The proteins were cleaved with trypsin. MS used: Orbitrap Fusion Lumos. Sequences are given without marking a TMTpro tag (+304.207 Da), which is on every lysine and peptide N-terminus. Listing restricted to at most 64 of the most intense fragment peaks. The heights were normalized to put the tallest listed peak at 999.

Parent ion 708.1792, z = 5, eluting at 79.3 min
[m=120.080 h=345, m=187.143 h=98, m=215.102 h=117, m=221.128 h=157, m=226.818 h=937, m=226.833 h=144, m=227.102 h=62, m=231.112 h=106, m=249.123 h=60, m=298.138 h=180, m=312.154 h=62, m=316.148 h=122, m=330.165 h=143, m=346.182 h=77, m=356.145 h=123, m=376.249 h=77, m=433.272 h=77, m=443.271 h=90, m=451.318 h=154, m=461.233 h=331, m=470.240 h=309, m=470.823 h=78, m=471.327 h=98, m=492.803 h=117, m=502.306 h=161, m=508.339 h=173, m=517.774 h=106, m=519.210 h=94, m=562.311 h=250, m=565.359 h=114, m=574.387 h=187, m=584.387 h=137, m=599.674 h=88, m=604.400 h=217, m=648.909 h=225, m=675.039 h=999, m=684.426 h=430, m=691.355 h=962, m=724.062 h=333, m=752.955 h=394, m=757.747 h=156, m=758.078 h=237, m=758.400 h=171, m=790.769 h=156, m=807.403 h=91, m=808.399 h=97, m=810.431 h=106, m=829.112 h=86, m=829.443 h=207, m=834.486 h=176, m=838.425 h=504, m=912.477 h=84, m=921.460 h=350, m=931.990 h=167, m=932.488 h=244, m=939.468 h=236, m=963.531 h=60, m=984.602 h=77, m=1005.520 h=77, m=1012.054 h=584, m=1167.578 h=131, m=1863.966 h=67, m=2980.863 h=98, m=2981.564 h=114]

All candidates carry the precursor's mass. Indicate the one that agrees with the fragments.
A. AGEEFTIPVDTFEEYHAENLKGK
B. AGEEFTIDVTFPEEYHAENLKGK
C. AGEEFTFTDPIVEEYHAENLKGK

Candidate B. How many b and y ions match? 18 for A, 24 for B and 17 for C.

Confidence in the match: 99%
Peak labels:
675.039  y12 3+
691.355  b4
1012.054  y12 2+
838.425  b5
684.426  y7 2+
752.955  y8 2+
921.460  b6-H2O
120.080  F immonium
724.062  y13 3+
562.311  b3
758.078  y14 3+ isotope
939.468  b6
648.909  y6 2+
829.443  y16 3+ isotope
298.138  int. DVT-H2O
834.486  y9 2+
508.339  y2
502.306  y8 3+
221.128  int. FT-CO
790.769  y15 3+
757.747  y14 3+
451.318  y1
330.165  int. TID
584.387  y5 2+
1167.578  b8
356.145  int. PEE
316.148  int. DVT
215.102  int. DV
231.112  int. FT-H2O
810.431  a5
519.210  int. PEEY
599.674  y10 3+
829.112  y16 3+
470.823  y3 2+
433.272  b2
376.249  b1
312.154  int. TID-H2O
227.102  int. PE
963.531  y11 2+
249.123  int. FT